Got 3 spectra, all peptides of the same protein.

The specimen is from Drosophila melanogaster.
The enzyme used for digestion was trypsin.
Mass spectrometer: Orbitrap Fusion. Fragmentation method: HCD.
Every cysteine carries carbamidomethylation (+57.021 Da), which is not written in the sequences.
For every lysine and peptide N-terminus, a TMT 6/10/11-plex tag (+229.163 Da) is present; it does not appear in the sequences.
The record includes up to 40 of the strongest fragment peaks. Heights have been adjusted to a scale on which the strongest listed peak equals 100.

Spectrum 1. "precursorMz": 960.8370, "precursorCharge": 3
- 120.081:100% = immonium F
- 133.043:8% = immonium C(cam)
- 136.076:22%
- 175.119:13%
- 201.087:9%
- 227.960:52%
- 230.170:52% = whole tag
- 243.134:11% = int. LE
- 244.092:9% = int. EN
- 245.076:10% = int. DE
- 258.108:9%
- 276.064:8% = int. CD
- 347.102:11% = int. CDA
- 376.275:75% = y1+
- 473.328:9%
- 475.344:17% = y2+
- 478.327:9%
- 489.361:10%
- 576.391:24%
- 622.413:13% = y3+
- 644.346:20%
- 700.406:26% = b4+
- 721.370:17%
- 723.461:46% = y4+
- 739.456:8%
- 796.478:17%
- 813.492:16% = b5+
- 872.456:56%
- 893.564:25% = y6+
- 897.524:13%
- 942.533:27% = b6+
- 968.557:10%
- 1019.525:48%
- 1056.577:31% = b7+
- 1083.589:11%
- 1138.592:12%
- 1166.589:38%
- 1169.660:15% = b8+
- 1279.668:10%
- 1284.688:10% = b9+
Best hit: VLEELENIDDECDALGITFVK, confident

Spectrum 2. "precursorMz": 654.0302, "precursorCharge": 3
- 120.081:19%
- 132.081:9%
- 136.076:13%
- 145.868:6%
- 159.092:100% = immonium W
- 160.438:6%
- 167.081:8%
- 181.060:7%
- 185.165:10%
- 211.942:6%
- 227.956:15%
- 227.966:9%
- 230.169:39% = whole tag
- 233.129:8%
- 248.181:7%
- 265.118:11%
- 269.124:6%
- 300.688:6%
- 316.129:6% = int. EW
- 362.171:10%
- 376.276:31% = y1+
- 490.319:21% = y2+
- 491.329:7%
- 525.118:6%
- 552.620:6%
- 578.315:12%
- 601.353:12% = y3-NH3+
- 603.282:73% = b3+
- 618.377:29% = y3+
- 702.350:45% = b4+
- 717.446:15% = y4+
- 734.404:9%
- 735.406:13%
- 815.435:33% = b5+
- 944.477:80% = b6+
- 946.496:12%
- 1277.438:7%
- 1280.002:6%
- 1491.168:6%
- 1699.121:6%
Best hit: EEDVLEWLVQNK, confident

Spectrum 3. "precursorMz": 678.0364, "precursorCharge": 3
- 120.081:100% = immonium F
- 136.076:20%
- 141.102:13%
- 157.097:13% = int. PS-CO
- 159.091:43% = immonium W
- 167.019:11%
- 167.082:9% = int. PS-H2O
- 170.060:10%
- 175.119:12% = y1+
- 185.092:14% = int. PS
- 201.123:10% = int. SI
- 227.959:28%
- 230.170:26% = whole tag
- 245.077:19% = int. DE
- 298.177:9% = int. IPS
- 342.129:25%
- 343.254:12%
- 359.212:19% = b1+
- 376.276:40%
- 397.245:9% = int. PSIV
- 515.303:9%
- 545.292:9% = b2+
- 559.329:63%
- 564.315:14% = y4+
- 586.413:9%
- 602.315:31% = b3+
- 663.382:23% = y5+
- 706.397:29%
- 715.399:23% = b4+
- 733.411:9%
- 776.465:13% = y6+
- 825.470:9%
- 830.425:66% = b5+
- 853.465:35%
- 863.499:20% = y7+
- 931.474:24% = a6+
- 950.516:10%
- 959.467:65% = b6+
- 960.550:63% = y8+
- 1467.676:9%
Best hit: EWGIDEIPSIVLFER, confident

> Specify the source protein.
Hulk, isoform F (hlk, E1JGY6).